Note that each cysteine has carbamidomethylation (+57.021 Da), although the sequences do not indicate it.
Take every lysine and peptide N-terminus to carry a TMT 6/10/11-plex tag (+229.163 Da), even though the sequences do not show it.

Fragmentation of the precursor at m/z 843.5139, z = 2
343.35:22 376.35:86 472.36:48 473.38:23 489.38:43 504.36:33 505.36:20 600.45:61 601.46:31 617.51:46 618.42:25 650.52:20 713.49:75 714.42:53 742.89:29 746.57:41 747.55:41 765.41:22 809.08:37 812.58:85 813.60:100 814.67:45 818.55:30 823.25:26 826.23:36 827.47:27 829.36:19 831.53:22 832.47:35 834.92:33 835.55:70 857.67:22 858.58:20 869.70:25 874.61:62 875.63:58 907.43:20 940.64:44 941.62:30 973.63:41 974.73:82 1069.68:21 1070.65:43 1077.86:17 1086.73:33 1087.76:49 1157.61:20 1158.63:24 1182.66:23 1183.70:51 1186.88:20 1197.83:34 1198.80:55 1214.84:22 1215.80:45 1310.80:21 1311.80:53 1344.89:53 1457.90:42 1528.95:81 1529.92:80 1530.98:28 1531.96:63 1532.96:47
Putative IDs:
  LEQLVQEQLK [0.99]
Mods: only the fixed ones
Elemental formula: C70[13C]8H134N16[15N]2O22
Calculated monoisotopic mass: 1685.0129 Da
Bond coverage: 9 of 9
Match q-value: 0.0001
Residues the ladder does not order: none
Peak identities: {"b1+": 343.35, "y1+": 376.35, "b2+": 472.36, "y2+": 489.38, "b3+": 600.45, "b3+ iso1": 601.46, "y3+": 617.51, "b4+": 713.49, "y4+": 746.57, "b5+": 812.58, "precursor-H2O++": 834.92, "y5+": 874.61, "b6+": 940.64, "b6+ iso1": 941.62, "y6+": 973.63, "b7+": 1069.68, "y7+": 1086.73, "b8+": 1197.83, "y8+": 1214.84, "b9+": 1310.80}

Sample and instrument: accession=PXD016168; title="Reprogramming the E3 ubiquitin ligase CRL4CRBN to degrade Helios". Species sampled: Homo sapiens. The protein sample was treated with trypsin for digestion. Fragmentation by CID; spectra measured on Orbitrap Fusion Lumos. Fragment tolerance: 0.5 m/z.